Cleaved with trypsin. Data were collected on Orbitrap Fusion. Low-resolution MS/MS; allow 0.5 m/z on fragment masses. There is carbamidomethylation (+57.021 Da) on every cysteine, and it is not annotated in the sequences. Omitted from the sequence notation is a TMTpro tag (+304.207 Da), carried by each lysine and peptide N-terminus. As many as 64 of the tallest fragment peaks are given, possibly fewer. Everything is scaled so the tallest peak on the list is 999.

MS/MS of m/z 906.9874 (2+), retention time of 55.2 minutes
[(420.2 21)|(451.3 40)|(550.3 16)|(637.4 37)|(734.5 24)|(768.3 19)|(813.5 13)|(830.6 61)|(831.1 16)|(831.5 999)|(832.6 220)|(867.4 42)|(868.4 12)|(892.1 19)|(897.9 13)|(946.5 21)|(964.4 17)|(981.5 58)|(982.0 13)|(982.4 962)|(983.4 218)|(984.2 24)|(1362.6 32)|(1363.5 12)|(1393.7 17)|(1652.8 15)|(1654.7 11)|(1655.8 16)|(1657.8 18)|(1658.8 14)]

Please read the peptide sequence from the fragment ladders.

For the precursor at m/z 906.9874 in charge state 2+, the neutral mass is 1811.960 Da.

y series, read from the C-terminus, starting from water plus a proton (19.018):
y1 451.3: +432.3 = K(+304.21)
y2 550.3: +99.0 = V
y3 637.4: +87.1 = S
y4 734.5: +97.1 = P
y5 831.5: +97.0 = P
y6 946.5: +115.0 = D
Last y ion to MH+: 866.5 = a gap that this step does not resolve

b ladder, read from the N-terminal end, beginning with a proton (1.007):
b1 420.2: +419.2 = D with the terminal +304.21
b? 768.3: +348.1 = a gap that this step does not resolve
b? 867.4: +99.1 = V
b? 982.4: +115.0 = D
b? 1362.6: +380.2 = a gap that this step does not resolve
How far from the last b ion to MH+ minus water? 432.4 = K(+304.21)

Together the steps give D[348.1 Da]VDPPSVK, with each open stretch written as its mass.

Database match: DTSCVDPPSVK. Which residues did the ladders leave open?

TSC[Carbamidomethyl] accounts for the 348.1 gap (calc. 348.110).
Its calculated mass is 1811.958 Da, and the precursor gives 1811.960.

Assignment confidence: almost certain, 99%
Peak labels: y(1) +K 451.3 | y(2) +V 550.3 | y(3) +S 637.4 | y(4) +P 734.5 | y(5) +P 831.5 | y(6) +D 946.5 | b(1) +D 420.2 | b(4) +TSC 768.3 | b(5) +V 867.4 | b(6) +D 982.4 | b(10) 1362.6 | y(5)-H2O 813.5 | b(6)-H2O 964.4 | y(5)+i 832.6 | b(5)+i 868.4 | b(6)+i 983.4 | b(10)+i 1363.5